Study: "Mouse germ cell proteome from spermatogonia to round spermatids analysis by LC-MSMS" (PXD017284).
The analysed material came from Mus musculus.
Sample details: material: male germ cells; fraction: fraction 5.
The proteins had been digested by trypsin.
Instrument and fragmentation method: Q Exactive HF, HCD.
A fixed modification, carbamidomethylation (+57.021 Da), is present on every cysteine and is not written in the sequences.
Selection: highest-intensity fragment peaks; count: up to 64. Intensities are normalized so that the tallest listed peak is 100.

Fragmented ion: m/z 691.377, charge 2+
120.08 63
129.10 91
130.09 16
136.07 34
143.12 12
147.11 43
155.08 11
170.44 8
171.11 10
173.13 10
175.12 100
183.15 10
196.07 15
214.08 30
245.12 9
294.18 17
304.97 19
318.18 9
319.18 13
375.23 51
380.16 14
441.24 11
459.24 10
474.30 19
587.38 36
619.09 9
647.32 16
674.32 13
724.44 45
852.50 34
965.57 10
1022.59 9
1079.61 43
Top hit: GSSAGGLQHLVSIR, 0.99
Explained intensity: 47%
Source protein: Receptor-type tyrosine-protein phosphatase F (Ptprf, A2A8L5)
Protein positions: 1072-1085
Organism: Mus musculus
Order taken from the database: G1-A4, S12-I13
Fragment matches: 175.12 y1 +R | 375.23 y3 +SI | 474.30 y4 +V | 587.38 y5 +L | 724.44 y6 +H | 852.50 y7 +Q | 965.57 y8 +L | 1022.59 y9 +G | 1079.61 y10 +G | 214.08 b3-H2O | 143.12 internal GL-CO | 171.11 internal GL